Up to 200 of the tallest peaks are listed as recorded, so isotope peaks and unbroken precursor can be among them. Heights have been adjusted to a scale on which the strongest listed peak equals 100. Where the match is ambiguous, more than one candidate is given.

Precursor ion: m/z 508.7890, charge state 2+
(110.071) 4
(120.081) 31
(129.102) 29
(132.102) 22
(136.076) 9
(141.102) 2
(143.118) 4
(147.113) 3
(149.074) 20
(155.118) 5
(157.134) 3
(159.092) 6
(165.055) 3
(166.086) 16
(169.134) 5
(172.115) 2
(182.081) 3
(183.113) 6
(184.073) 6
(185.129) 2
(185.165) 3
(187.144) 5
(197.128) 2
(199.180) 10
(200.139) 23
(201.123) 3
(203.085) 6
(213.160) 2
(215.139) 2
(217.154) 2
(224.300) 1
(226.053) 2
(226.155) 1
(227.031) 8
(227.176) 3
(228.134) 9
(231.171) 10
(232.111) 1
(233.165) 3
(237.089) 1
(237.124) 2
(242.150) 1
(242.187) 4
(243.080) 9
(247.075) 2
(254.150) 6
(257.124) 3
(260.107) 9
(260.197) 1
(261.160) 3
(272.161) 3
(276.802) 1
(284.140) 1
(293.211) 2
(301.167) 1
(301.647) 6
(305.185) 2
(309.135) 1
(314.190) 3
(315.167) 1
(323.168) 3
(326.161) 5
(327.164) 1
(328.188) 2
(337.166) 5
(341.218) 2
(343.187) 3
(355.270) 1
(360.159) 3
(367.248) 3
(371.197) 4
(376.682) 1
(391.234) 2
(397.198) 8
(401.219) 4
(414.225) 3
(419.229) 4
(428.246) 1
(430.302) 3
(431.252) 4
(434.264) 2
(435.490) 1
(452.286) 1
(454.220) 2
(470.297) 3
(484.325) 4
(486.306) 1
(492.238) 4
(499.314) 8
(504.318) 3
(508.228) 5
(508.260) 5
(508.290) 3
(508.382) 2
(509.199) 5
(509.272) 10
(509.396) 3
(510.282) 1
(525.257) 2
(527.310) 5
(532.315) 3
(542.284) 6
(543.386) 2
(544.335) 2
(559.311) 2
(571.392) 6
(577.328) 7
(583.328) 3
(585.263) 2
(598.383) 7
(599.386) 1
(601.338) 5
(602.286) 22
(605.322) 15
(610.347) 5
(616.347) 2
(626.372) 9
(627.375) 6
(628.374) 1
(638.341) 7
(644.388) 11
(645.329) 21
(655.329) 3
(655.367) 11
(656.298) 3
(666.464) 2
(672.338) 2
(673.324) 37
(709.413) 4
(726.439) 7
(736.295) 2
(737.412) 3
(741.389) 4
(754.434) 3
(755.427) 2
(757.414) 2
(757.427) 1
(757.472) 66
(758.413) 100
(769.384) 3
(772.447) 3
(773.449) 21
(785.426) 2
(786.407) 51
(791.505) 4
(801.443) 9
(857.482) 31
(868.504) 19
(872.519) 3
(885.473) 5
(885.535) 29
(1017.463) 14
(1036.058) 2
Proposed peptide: MQWRALVL 0.99
Modifications: none; Formula: C47H77N13O10S; Calculated mass: 1015.5637 Da; Mass error: -0.3 ppm; Backbone bonds with an ion: 7 of 7
Matched peaks: y1 132.102; y2 231.171; y5 571.392; y6 757.472; y7 885.535; b2 260.107; b4 602.286; b4++ 301.647; b5 673.324; b5++ 337.166; b6 786.407; b7 885.473; y2-H2O 213.160; y7-NH3 868.504; b2-NH3 243.080; b4-NH3 585.263; b5-NH3 656.298; b6-NH3 769.384; a2 232.111; a5 645.329; a6 758.413; a7 857.482; int WRA 414.225; int WRAL 527.310; int QWRA 542.284; imm W 159.092

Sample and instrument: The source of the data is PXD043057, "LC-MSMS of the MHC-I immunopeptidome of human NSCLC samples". Material from Homo sapiens was analysed. The sample: material: lung tumor tissue; clinical group: non-small cell lung carcinoma; extract: MHC class I immunoprecipitation (W6/32), eluted peptides. Protease digestion: not performed. Measurements were performed with orbitrap as the instrument.